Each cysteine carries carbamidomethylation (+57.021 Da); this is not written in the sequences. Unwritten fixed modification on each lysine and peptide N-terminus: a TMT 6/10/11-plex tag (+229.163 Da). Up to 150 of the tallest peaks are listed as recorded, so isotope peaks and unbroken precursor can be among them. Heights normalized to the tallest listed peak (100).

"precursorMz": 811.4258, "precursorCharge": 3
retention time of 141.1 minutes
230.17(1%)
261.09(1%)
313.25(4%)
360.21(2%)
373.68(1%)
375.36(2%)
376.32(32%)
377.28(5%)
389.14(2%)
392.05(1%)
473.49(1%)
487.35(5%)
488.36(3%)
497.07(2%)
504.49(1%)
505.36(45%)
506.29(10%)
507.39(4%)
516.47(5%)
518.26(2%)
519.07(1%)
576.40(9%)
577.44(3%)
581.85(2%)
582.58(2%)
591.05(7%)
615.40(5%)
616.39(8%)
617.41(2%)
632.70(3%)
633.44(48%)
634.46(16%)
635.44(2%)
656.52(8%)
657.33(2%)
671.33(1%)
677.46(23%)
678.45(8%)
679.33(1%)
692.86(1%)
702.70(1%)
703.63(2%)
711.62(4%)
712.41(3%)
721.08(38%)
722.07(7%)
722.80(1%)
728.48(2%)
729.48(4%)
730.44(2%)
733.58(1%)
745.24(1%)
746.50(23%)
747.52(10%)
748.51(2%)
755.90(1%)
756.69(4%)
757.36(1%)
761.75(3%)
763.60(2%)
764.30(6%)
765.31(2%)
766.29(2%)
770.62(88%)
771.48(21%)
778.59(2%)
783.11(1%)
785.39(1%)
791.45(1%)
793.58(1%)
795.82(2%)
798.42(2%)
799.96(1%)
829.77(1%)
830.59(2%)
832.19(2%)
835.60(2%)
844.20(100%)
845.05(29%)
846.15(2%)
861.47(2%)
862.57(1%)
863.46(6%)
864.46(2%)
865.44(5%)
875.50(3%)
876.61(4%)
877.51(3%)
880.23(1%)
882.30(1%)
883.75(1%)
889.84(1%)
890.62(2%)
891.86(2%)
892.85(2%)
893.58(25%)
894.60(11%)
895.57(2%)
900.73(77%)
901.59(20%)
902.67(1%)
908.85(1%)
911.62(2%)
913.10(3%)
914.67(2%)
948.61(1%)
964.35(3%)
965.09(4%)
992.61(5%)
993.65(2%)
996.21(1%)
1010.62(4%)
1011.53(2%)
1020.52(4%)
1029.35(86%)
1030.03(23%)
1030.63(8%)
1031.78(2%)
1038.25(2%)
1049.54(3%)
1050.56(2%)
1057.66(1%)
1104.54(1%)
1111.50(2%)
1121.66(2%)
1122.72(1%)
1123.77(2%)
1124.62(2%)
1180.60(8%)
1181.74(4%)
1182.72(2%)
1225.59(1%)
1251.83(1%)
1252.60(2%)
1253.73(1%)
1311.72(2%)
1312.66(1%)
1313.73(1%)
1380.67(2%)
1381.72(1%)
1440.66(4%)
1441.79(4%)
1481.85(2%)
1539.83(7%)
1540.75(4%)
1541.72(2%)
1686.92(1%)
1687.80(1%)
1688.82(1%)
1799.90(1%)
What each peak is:
* 376.32 = y1+
* 505.36 = y2+
* 633.44 = y3+
* 746.50 = y4+
* 893.58 = y5+
* 992.61 = y6+
* 1121.66 = y7+
* 1252.60 = y8+
* 576.40 = b3+
* 677.46 = b4+
* 1049.54 = b8+
* 1180.60 = b9+
* 591.05 = b9++
* 1311.72 = b10+
* 656.52 = b10++
* 1440.66 = b11+
* 721.08 = b11++
* 1539.83 = b12+
* 770.62 = b12++
* 844.20 = b13++
* 900.73 = b14++
* 1029.35 = b16++
* 487.35 = y2-H2O+
* 615.40 = y3-H2O+
* 616.39 = y3-NH3+
* 728.48 = y4-H2O+
* 729.48 = y4-NH3+
* 875.50 = y5-H2O+
* 876.61 = y5-NH3+
* 516.47 = b8-H2O++
* 581.85 = b9-H2O++
* 377.28 = y1+ 13C
* 506.29 = y2+ 13C
* 577.44 = b3+ 13C
* 617.41 = y3-NH3+ 13C
* 634.46 = y3+ 13C
* 678.45 = b4+ 13C
* 730.44 = y4-NH3+ 13C
* 747.52 = y4+ 13C
* 877.51 = y5-NH3+ 13C
* 894.60 = y5+ 13C
* 993.65 = y6+ 13C
* 1050.56 = b8+ 13C
* 1122.72 = y7+ 13C
* 1181.74 = b9+ 13C
* 1253.73 = y8+ 13C
* 1312.66 = b10+ 13C
* 1441.79 = b11+ 13C
* 1540.75 = b12+ 13C
Putative peptide: QAFTPSSTMMEVFLQEK
Confidence: firm, 99%
Chemical formula: C103[13C]8H176N22[15N]2O32S2 | Precursor mass error: +0.9 ppm | Matched intensity: 72% | Bonds covered: 11 of 16 | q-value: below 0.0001 | Source protein: Ubiquitin-associated protein 2-like (UBAP2L, Q14157) | Residues: 422-438 | Organism: Homo sapiens | Precursor neutral mass: 2431.256 Da | Stretches of unproven order: Q1-F3, P5-T8

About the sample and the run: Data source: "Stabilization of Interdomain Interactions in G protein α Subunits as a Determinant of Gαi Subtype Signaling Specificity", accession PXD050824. In terms of species, the sample is from Homo sapiens. The proteins had been digested by trypsin. The fragmentation method was CID, and the measurements were made on Orbitrap Fusion. Expect fragment mass errors of up to 0.5 m/z.